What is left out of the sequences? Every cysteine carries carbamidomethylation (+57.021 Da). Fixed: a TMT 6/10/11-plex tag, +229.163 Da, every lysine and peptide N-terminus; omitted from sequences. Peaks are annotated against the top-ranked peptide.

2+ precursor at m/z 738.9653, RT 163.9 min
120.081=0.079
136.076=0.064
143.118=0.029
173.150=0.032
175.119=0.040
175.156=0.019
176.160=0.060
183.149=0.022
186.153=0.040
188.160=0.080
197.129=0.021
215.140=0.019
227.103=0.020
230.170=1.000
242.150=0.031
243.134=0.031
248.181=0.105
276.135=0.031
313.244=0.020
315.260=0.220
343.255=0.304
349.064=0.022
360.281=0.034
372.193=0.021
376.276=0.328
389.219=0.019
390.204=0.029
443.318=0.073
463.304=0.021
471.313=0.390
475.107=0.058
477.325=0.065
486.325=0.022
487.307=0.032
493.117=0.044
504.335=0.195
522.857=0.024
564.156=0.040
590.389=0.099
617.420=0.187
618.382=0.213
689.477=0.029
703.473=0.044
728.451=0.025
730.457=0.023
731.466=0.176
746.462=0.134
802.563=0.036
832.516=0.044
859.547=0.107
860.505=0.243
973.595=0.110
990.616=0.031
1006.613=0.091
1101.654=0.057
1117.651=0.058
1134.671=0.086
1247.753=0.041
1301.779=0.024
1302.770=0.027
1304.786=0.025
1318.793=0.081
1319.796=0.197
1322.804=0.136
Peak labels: y1 +K at 376.276; y2 +Q at 504.335; y3 +L at 617.420; y4 +E at 746.462; y5 +L at 859.547; y6 +F at 1006.613; y7 +Q at 1134.671; b1 +L at 343.255; b2 +Q at 471.313; b3 +F at 618.382; b4 +L at 731.466; b5 +E at 860.505; b6 +L at 973.595; b7 +Q at 1101.654; y2-H2O at 486.325; y2-NH3 at 487.307; y4-H2O at 728.451; y7-NH3 at 1117.651; a1 at 315.260; a2 at 443.318; a3 at 590.389; a4 at 703.473; a5 at 832.516; precursor-NH3(2+) at 730.457; internal LE-CO at 215.140; internal LQ at 242.150; internal LE at 243.134; internal QF at 276.135; internal FLE-H2O at 372.193; internal QFL at 389.219; internal FLE at 390.204; immonium F at 120.081; whole tag at 230.170
Top candidate: LQFLELQK - very high
PTMs: only the fixed ones
Chemical formula: C64[13C]8H119N13[15N]2O17
Calculated mass: 1475.9117 Da
Precursor error: +2.9 ppm
Bond coverage: 7 of 7
Species: Homo sapiens
Measured neutral mass: 1475.916 Da

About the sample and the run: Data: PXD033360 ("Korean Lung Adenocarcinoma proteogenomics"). Biological source: Homo sapiens. Conditions of this sample: material: lung tissue; clinical group: never-smoker lung adenocarcinoma without EGFR or ALK alteration; extract: tryptic peptides, high-pH reversed-phase fraction, global proteome; fraction: 24. Peptides were generated by digestion with trypsin. Fragmentation was carried out by HCD, with Q Exactive as the instrument.